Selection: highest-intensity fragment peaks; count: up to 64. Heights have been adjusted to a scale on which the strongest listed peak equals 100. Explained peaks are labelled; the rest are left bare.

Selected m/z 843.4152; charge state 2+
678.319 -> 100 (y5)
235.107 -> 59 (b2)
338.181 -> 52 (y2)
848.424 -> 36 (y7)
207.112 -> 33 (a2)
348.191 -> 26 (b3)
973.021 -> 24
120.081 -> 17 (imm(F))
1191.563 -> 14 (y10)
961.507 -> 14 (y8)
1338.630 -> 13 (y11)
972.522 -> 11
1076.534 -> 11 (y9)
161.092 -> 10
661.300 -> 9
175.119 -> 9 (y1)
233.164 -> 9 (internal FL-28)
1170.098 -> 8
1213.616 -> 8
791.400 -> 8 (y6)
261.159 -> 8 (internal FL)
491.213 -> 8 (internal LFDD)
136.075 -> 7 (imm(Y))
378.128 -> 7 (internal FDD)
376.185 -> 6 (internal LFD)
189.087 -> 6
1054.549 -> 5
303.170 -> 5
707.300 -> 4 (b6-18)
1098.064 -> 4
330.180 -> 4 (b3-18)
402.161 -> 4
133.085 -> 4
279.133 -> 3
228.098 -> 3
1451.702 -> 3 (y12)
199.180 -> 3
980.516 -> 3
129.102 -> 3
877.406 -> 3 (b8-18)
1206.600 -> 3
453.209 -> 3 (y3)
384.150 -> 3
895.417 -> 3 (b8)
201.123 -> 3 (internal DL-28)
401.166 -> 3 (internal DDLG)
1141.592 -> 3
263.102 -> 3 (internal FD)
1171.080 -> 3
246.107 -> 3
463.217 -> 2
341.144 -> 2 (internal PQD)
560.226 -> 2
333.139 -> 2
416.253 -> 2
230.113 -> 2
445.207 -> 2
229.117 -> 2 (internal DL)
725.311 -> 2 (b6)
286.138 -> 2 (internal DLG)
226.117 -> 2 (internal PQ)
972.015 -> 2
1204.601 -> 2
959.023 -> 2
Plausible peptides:
1. SFLFDDLGIPQDYR, confident, 99%
Monoisotopic mass: 1684.8097 Da
Mass error: +3.7 ppm
Intensity explained: 76%
Cleavages seen: 11 of 13
Specificity: one end was not made by the enzyme
Stretches of unproven order: S1-F2, P10-Q11

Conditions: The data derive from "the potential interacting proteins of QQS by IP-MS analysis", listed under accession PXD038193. Species: Arabidopsis thaliana. Sample conditions: material: anthers; time: flower stage 12-15; genotype: QQS overexpression (35S:QQS-Flag); extract: anti-FLAG immunoprecipitation. The proteins underwent trypsin digestion. MS2 spectra: HCD, acquired on LTQ.